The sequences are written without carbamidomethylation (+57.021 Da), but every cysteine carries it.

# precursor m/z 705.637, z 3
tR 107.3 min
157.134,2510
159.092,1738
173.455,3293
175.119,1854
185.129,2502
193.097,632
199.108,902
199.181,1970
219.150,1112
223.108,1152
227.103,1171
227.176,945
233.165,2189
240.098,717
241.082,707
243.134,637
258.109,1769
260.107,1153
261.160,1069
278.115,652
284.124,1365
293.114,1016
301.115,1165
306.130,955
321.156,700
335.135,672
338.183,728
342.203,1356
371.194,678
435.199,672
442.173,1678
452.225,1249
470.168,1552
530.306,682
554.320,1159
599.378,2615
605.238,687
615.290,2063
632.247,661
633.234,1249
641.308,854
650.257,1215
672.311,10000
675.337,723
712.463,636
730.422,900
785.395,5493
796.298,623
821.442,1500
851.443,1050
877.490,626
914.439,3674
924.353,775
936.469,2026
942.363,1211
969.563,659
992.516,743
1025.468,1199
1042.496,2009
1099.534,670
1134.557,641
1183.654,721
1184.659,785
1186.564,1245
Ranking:
  QGDWYYEMQELGYNYR [99%]
Mods: none; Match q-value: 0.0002; Source protein: UDP-4-keto-6-deoxy-N-acetylglucosamine 4-aminotransferase (pseC, D5RFF7); Position in protein: 224-239; Measured neutral mass: 2113.889 Da; Stretches of unproven order: Q1-D3, W4-Y5, Y6-E7
Peak annotations:
y5: 672.31
y6: 785.40
y7: 914.44
y4: 615.29
y8: 1042.50
y1: 175.12
int QE: 258.11
Imm-W: 159.09
b4-NH3: 470.17
y3: 452.23
b5-NH3: 633.23
b5: 650.26
b7: 942.36
y8-NH3: 1025.47
b3: 301.12
int MQ: 260.11
int YE: 293.11
b7-H2O: 924.35
y2: 338.18
int QE-H2O: 240.10
y2-NH3: 321.16
int QEL: 371.19
int GYN: 335.14
y3-NH3: 435.20
b5-H2O: 632.25
int YN: 278.12
int EL: 243.13
b6-NH3: 796.30

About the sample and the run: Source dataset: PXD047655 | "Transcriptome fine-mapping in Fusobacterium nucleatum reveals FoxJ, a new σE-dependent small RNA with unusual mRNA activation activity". The sample was prepared from Fusobacterium nucleatum subsp. nucleatum ATCC 23726. Conditions of this sample: strain: ATCC 23726; material: cells; genome: NZ_CP028109.1. Digestion enzyme: trypsin. Note that the data were acquired on Orbitrap Fusion with HCD fragmentation.